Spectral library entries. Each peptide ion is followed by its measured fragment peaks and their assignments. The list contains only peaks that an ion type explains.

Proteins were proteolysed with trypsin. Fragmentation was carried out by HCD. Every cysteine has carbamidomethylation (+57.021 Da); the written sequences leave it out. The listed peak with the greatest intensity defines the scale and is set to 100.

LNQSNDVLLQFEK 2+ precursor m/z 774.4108
* 200.140 : 33.11 a2
* 211.109 : 34.78 b2-NH3
* 216.098 : 13.41 int QS
* 228.135 : 69.50 b2
* 242.149 : 14.95 int LQ
* 243.109 : 35.06 int NQ
* 258.145 : 16.89 y2-H2O
* 276.159 : 23.60 y2
* 356.194 : 17.98 b3
* 423.225 : 70.57 y3
* 533.270 : 28.25 y4-H2O
* 534.262 : 22.98 y4-NH3
* 551.286 : 66.38 y4
* 651.840 : 43.49 y11-H2O 2+
* 655.274 : 10.82 b6-NH3
* 664.370 : 92.53 y5
* 754.341 : 15.44 b7-NH3
* 777.458 : 100.00 y6
* 876.519 : 31.30 y7
* 991.549 : 41.79 y8
* 1105.598 : 59.37 y9
* 1192.632 : 99.32 y10
* 1303.657 : 33.14 y11-NH3
Est. probability: 0.99

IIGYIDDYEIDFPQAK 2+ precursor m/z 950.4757
* 199.182 : 61.68 a2
* 221.092 : 15.53 int GY
* 227.176 : 35.93 b2
* 284.197 : 34.33 b3
* 419.266 : 47.69 a4
* 443.262 : 100.00 y4
* 447.261 : 23.47 b4
* 590.325 : 27.68 y5
* 818.426 : 17.29 y7
* 1110.538 : 20.18 y9
* 1340.610 : 42.00 y11
* 1453.687 : 34.72 y12
Est. probability: 0.99

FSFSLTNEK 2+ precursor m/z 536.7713
* 120.081 : 100.00 imm(F)
* 129.102 : 8.72 y1-H2O
* 130.087 : 4.28 y1-NH3
* 147.113 : 8.51 y1
* 173.129 : 2.22 int SL-CO
* 201.123 : 2.39 int SL
* 207.113 : 24.34 a2
* 215.140 : 1.84 int LT
* 216.098 : 1.70 int TN
* 217.099 : 4.09 b2-H2O
* 235.108 : 10.69 b2
* 244.094 : 1.46 int NE
* 258.144 : 2.87 y2-H2O
* 276.155 : 2.57 y2
* 322.140 : 1.35 int SFS
* 345.142 : 1.82 int TNE
* 364.164 : 1.35 b3-H2O
* 373.174 : 2.77 y3-NH3
* 390.198 : 5.49 y3
* 473.234 : 1.79 y4-H2O
* 474.221 : 2.27 y4-NH3
* 491.246 : 11.74 y4
* 604.330 : 6.35 y5
* 673.355 : 1.36 y6-H2O
* 691.363 : 16.71 y6
* 820.422 : 1.48 y7-H2O
* 838.431 : 13.62 y7
* 907.454 : 2.43 y8-H2O
* 925.464 : 11.91 y8
Est. probability: 0.99

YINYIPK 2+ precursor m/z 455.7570
* 129.102 : 21.69 y1-H2O
* 130.087 : 7.82 y1-NH3
* 136.076 : 100.00 imm(Y)
* 147.113 : 18.82 y1
* 226.155 : 6.19 y2-H2O
* 228.134 : 4.58 int IN
* 244.166 : 45.29 y2
* 249.160 : 40.92 a2
* 250.119 : 7.57 int NY-CO
* 277.155 : 4.97 b2
* 278.114 : 10.53 int NY
* 357.250 : 3.95 y3
* 391.197 : 17.08 b3
* 634.357 : 11.44 y5
* 747.442 : 3.65 y6
Est. probability: 0.98

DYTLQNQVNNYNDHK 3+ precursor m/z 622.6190
* 251.103 : 100.00 a2
* 279.098 : 16.94 b2
* 284.172 : 16.15 y2
* 362.135 : 14.34 b3-H2O
* 380.146 : 9.94 b3
* 513.241 : 8.89 y4
* 676.305 : 8.17 y5
* 678.804 : 10.91 y11-NH3 2+
* 790.347 : 8.76 y6
* 887.357 : 11.15 y7-NH3
* 904.389 : 27.65 y7
* 944.454 : 7.73 b8-H2O
* 962.460 : 44.70 b8
* 1003.454 : 16.29 y8
* 1245.556 : 9.45 y10
Est. probability: 0.99

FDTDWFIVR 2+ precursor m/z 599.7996
* 159.092 : 23.17 imm(W)
* 175.119 : 61.72 y1
* 235.108 : 68.80 a2
* 263.103 : 58.25 b2
* 274.186 : 15.01 y2
* 306.160 : 8.59 int WF-CO
* 334.153 : 8.58 int WF
* 387.273 : 28.42 y3
* 461.169 : 7.46 b4-H2O
* 479.178 : 10.11 b4
* 534.342 : 68.02 y4
* 720.418 : 100.00 y5
* 835.443 : 47.58 y6
* 936.494 : 89.11 y7
* 1033.513 : 14.65 y8-H2O
* 1034.516 : 14.94 y8-H2O isotope
* 1051.516 : 59.23 y8
Est. probability: 0.99